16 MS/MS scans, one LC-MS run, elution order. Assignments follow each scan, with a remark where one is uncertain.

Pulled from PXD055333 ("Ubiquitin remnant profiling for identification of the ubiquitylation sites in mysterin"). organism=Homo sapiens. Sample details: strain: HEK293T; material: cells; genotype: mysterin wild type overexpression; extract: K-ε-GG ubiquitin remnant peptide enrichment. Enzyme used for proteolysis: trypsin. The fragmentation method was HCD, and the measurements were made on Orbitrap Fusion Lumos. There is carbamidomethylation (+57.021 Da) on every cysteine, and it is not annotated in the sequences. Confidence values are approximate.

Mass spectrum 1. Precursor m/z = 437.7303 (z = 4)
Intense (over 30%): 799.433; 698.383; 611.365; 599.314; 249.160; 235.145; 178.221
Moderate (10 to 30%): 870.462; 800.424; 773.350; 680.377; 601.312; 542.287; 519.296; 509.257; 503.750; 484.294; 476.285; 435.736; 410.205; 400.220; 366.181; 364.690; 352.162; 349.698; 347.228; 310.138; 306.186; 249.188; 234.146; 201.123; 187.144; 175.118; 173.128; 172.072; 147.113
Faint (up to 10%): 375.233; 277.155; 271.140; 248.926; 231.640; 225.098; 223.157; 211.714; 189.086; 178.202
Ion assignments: 147.113 is y1, 172.072 is internal-GN, 173.128 is internal-TV-CO, 189.086 is internal-TS, 201.123 is internal-TV, 234.146 is y2, 249.160 is a2, 277.155 is b2, 347.228 is y3, 349.698 is y6++, 352.162 is internal-VDH, 366.181 is internal-DHL, 400.220 is y7++, 435.736 is y8++, 484.294 is y4, 519.296 is b3, 599.314 is y5, 680.377 is y6-H2O, 698.383 is y6, 799.433 is y7, 870.462 is y8
Match: YIK[+114.0429]TSGNATVDHLSK 0.99

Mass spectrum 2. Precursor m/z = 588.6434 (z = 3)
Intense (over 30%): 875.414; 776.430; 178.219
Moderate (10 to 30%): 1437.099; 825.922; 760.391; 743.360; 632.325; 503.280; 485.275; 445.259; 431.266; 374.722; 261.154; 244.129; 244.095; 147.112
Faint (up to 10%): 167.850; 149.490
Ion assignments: 147.112 is y1, 244.095 is internal-DQ, 244.129 is y2-NH3, 261.154 is y2, 445.259 is b6++, 485.275 is y4-H2O, 503.280 is y4, 632.325 is y5, 743.360 is y6-NH3, 760.391 is y6, 776.430 is b5, 825.922 is y12++, 875.414 is y7
Match: IKEK[+114.0429]YIDQEELNK 0.65; else IK[+114.0429]EKYIDQEELNK 0.35

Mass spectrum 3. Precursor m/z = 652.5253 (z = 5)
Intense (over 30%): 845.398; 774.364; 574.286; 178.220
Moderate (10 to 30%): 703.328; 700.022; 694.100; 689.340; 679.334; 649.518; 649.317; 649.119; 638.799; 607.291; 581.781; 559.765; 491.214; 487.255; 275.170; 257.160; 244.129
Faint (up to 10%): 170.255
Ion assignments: 244.129 is y4++, 257.160 is y2-H2O, 275.170 is y2, 487.255 is y4, 574.286 is y5, 638.799 is b11++, 649.119 is precursor-NH3^5, 649.317 is precursor-NH3^5 M+1, 649.518 is precursor-NH3^5 M+2, 679.334 is b12-H2O++, 700.022 is y19+++, 703.328 is y6, 774.364 is y7, 845.398 is y8
Match: KESKEEETSIDVAGKPNEVTK[+114.0429]AAESPDQK 0.80; else KESKEEETSIDVAGK[+114.0429]PNEVTKAAESPDQK 0.10

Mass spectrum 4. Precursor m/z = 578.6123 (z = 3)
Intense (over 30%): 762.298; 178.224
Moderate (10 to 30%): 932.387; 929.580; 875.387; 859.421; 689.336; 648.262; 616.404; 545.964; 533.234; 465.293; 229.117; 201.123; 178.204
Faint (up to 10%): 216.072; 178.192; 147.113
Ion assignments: 533.234 is y4, 648.262 is y5, 689.336 is b5, 762.298 is y6, 875.387 is y7
Match: NK[+114.0429]FGQLGLNDENDR 0.90

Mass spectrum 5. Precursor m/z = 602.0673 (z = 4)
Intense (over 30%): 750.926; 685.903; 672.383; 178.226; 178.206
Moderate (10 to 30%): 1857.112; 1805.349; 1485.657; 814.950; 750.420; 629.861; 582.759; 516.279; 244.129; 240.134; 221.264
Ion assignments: 240.134 is b2-H2O, 516.279 is b4-H2O, 672.383 is y5, 685.903 is y10++, 750.420 is y11++, 750.926 is y11++ M+1, 814.950 is y12++
Match: EKYIDQEELNKTK[+114.0429]PIWTR 0.35; else EKYIDQEELNK[+114.0429]TKPIWTR 0.25

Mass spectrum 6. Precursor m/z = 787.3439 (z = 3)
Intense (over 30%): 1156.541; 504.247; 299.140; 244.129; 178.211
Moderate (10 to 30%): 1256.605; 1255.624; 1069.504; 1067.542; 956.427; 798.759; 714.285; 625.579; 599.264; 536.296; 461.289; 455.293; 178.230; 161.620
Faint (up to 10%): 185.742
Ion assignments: 299.140 is a2, 599.264 is y4, 714.285 is y5, 956.427 is y6, 1069.504 is y7, 1156.541 is y8, 1255.624 is y9
Match: YYTSASGDEMVSLK[+114.0429]DYCTR 0.90

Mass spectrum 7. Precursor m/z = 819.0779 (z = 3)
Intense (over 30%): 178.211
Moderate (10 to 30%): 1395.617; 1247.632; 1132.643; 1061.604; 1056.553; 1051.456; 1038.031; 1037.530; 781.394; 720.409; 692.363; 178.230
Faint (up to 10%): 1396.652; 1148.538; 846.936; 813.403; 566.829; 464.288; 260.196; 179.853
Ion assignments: 260.196 is y2, 464.288 is y4, 566.829 is y9++, 720.409 is y6, 813.403 is precursor-NH3+++, 1051.456 is b9, 1061.604 is y8, 1132.643 is y9
Match: ASDAFHFFQSGQAK[+114.0429]VQQGFLK 0.90

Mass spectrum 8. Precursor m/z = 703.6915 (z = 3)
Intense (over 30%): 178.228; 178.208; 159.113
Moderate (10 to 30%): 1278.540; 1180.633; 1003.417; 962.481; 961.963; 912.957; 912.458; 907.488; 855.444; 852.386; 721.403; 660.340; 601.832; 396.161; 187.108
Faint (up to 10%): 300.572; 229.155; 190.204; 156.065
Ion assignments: 159.113 is a2, 187.108 is b2, 721.403 is y5, 852.386 is b14-NH3++, 855.444 is y12++, 907.488 is y6, 912.458 is y13++, 912.957 is y13++ M+1
Match: SVVNMEWDKIWAFNK[+114.0429]K 0.85; else SVVNMEWDKIWAFNKK[+114.0429] 0.05

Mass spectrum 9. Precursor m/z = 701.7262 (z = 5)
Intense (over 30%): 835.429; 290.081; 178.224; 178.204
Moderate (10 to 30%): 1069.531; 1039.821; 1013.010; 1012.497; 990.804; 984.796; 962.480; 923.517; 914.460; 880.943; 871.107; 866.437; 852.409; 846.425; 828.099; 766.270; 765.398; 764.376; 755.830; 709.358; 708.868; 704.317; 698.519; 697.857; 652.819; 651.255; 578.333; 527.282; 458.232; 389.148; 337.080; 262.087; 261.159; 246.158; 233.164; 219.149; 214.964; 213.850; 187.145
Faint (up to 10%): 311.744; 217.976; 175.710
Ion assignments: 261.159 is y1, 262.087 is a2, 290.081 is b2, 389.148 is b3, 651.255 is b5, 708.868 is y10++, 765.398 is y11++, 766.270 is b6, 1012.497 is y15++
Match: CEVFDDEEESKLTYTEIHQEYKELVEK[+114.0429] 0.65; else CEVFDDEEESKLTYTEIHQEYK[+114.0429]ELVEK 0.20

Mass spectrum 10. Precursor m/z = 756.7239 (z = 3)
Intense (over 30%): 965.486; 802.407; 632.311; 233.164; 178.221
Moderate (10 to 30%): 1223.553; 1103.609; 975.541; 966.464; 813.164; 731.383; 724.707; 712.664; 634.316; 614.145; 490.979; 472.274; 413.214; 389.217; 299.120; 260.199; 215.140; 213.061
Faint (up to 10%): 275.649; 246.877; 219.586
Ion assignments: 215.140 is internal-TI, 233.164 is a2, 260.199 is y2, 389.217 is b3, 472.274 is y4, 632.311 is y5, 731.383 is y6, 802.407 is y7, 965.486 is y8, 1223.553 is y10
Match: IFQISK[+114.0429]TIEEYAVCPDLK 0.90

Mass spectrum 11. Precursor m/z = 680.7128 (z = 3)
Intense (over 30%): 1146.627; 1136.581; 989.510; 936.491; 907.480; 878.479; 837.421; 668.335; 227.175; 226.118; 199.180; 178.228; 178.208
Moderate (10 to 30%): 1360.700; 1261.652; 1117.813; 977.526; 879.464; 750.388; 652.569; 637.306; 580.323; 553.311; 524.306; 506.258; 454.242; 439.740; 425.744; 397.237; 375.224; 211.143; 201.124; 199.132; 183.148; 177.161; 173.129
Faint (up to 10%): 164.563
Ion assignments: 173.129 is internal-SL-CO, 183.148 is internal-LP-CO, 199.180 is a2, 201.124 is internal-SL, 211.143 is internal-LP, 227.175 is b2, 375.224 is y3, 454.242 is internal-PNK[+114.0429], 553.311 is internal-PNK[+114.0429]V, 637.306 is y5, 668.335 is internal-PNK[+114.0429]VD, 750.388 is y6, 837.421 is y7, 907.480 is y15++, 936.491 is y8, 1146.627 is y10, 1261.652 is y11
Match: ILPNK[+114.0429]VDPLVSLMMVEK 0.99

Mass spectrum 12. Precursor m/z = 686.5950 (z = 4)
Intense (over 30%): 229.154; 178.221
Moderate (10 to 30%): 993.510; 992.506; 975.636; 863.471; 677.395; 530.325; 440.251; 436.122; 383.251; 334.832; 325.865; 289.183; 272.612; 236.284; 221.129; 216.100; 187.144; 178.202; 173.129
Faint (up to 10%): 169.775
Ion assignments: 221.129 is a2, 289.183 is y3, 530.325 is y5, 677.395 is y6, 863.471 is y7, 992.506 is y8, 993.510 is y8 M+1
Match: TFTTQETITNAETAK[+114.0429]EWFLQAAK 0.60

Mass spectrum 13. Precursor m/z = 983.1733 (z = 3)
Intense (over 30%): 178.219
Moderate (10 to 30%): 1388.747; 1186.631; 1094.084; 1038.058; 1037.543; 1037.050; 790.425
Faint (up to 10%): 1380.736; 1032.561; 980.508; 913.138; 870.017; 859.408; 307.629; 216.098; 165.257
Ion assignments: 980.508 is y16++, 1037.050 is y17++, 1037.543 is y17++ M+1, 1186.631 is y19++, 1388.747 is y11
Match: ATTSTNWILESQNINELK[+114.0429]SEINSLK 0.90

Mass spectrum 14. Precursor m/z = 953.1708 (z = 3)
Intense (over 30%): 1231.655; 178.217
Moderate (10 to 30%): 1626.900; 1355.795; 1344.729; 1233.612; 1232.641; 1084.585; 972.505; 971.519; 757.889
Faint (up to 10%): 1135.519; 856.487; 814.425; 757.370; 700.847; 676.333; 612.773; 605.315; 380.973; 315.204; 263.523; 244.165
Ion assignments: 244.165 is y2, 315.204 is y3, 676.333 is b6, 700.847 is b12++, 856.487 is y8, 971.519 is y9, 1084.585 is y10, 1231.655 is y11, 1344.729 is y12
Match: KAFEEAEK[+114.0429]NAPAIIFIDELDAIAPK 0.75; else K[+114.0429]AFEEAEKNAPAIIFIDELDAIAPK 0.15

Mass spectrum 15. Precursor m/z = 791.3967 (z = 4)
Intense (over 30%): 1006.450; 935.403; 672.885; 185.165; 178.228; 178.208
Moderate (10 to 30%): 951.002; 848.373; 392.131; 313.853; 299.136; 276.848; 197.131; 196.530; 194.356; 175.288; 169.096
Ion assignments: 185.165 is a2, 848.373 is y7, 935.403 is y8, 1006.450 is y9
Match: VLELDNVK[+114.0429]SEIIPMFSNLASDEQDSVR 0.60

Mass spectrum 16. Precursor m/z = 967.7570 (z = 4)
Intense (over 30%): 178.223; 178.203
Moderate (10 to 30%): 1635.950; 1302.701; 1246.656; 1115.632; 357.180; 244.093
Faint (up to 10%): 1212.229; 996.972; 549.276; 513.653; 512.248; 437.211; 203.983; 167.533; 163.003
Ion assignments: 244.093 is b2, 357.180 is b3, 1115.632 is y10
Match: DQIYDIFQK[+114.0429]LNSNTQVVLLSATM[+15.9949]PSDVLEVTKK 0.55